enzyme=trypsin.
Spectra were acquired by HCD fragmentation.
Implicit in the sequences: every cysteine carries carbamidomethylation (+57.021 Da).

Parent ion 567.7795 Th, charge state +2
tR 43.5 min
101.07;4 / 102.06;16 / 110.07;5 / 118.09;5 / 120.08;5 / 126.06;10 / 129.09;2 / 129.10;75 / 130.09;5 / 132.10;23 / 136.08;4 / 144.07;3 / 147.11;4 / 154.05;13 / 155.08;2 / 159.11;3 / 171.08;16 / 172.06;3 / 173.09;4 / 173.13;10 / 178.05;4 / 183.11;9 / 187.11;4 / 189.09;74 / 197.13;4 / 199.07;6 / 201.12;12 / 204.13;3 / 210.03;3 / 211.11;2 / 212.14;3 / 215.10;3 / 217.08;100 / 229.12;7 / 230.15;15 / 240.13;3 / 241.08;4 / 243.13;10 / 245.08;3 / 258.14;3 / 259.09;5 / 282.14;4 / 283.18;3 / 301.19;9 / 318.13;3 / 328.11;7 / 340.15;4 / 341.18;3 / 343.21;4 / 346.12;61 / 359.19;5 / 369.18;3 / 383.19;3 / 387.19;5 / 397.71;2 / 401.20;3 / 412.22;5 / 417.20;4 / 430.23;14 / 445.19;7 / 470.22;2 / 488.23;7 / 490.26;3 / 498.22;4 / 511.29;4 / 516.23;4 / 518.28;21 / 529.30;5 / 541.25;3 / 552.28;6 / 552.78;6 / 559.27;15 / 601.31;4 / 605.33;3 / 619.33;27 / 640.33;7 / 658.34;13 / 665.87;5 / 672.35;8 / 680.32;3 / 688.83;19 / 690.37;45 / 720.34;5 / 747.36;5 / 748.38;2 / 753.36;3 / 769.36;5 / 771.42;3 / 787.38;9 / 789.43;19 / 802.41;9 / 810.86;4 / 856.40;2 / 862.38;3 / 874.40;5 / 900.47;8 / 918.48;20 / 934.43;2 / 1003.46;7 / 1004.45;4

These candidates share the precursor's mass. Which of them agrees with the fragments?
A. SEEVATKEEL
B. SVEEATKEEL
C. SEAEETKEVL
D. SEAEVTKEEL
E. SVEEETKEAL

A, i.e. SEEVATKEEL.

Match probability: 0.99
Peaks accounted for: y1 at 132.10 | y4 at 518.28 | y5 at 619.33 | y6 at 690.37 | y7 at 789.43 | y8 at 918.48 | b2 at 217.08 | b3 at 346.12 | b4 at 445.19 | b5 at 516.23 | b9 at 1003.46 | y2-H2O at 243.13 | y5-H2O at 601.31 | y6-H2O at 672.35 | y8-H2O at 900.47 | b2-H2O at 199.07 | b3-H2O at 328.11 | b5-H2O at 498.22 | b8-H2O at 856.40 | a2 at 189.09 | a3 at 318.13 | a4 at 417.20 | a5 at 488.23 | precursor-NH3++ at 559.27 | internal AT-H2O at 155.08 | internal AT at 173.09 | internal EV-CO at 201.12 | internal EV-H2O at 211.11 | internal TK-H2O at 212.14 | internal EV at 229.12 | internal TK at 230.15 | internal KE-H2O at 240.13 | internal EE-H2O at 241.08 | internal KE at 258.14 | internal EE at 259.09 | internal ATK-H2O at 283.18 | internal ATK at 301.19 | internal TKE-H2O at 341.18 | internal TKE at 359.19 | internal KEE-H2O at 369.18 | internal KEE at 387.19 | internal EVAT at 401.20 | internal ATKE at 430.23 | immonium E at 102.06